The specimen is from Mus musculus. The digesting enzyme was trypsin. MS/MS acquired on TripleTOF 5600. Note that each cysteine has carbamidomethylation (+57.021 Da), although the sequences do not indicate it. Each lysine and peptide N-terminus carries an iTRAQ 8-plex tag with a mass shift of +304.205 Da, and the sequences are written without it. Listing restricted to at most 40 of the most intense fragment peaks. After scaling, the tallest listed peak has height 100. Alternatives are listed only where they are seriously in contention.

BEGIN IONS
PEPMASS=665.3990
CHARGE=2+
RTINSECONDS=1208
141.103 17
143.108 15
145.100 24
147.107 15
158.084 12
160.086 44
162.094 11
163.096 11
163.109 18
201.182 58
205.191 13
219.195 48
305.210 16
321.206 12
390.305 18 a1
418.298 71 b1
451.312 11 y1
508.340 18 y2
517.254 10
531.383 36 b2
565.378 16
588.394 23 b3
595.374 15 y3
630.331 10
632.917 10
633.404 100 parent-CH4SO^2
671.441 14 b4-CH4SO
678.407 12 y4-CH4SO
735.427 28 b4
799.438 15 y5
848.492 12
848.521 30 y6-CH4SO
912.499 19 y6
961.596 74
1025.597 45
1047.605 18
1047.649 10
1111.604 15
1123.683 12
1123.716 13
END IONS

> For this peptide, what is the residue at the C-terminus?
Lysine (K)

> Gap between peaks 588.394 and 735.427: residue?
Delta = 147.033; match: methionine (M) with oxidation (residue mass 147.035).

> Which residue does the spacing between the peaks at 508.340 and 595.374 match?
The step is 87.034; serine (S) has residue mass 87.032 and matches it.

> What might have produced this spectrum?
LLGM(+15.99)SGK (confidence 99%)

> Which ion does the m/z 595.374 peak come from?
m/z 595.374 corresponds to y3, i.e. the last 3 residues (SGK), charge 1+.

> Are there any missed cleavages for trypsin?
It has none.

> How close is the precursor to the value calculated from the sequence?
The calculated value is m/z 665.4046, and the resulting error is -8.5 ppm.

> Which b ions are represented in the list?
b1, b2, b3 and b4.